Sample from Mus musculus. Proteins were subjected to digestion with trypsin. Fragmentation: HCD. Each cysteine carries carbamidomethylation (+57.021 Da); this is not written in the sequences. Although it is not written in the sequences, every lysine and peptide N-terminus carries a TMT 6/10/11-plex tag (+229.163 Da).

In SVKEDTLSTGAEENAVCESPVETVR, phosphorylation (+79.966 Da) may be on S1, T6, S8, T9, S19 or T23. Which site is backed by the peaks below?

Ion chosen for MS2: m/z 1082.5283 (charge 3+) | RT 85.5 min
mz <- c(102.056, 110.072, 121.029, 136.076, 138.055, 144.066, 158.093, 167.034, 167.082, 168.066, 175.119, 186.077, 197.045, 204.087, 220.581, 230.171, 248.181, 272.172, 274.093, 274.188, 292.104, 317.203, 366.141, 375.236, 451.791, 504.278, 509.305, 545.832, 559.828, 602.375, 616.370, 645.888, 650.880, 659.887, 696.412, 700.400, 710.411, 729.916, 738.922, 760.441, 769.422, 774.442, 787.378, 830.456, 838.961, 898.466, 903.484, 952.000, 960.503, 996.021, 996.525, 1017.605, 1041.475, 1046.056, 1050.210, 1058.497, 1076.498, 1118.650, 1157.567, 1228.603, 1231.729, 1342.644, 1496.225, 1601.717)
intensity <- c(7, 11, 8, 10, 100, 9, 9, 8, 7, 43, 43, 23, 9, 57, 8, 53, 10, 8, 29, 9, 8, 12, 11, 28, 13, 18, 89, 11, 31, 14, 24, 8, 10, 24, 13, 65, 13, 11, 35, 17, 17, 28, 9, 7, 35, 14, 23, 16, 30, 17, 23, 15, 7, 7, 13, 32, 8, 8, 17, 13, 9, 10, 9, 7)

The residue carrying it is S19: SVKEDTLSTGAEENAVCES(+79.97)PVETVR. Localization to S19 is in line with y3 at 375.236, y4 at 504.278 and y6 at 700.400; localization to T23 is not. Looking at b10^2 at 738.922, b12^2 at 838.961 and b14^2 at 960.503, the match is with S19, not with T9. The ion evidence from b10^2 at 738.922, b12^2 at 838.961 and b14^2 at 960.503 matches a modified S19 and not a modification on S8.

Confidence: 0.99
Peaks accounted for:
Imm-E 102.056
y1-17 158.093
y1 175.119
tag ion 230.171
y2 274.188
b1 317.203
y3 375.236
b4^2 451.791
y4 504.278
b5^2 509.305
b6^2 559.828
b7^2 616.370
b8-18^2 650.880
b8^2 659.887
y6 700.400
b9^2 710.411
b10-18^2 729.916
b10^2 738.922
y7-98 769.422
b11^2 774.442
b12-17^2 830.456
b12^2 838.961
y8-98 898.466
b13^2 903.484
b14-17^2 952.000
b14^2 960.503
b15^2 996.021
b15^2 13C 996.525
b5 1017.605
y9-98 1058.497
b6 1118.650
y10-98 1157.567
y11-98 1228.603
b7 1231.729
y12-98 1342.644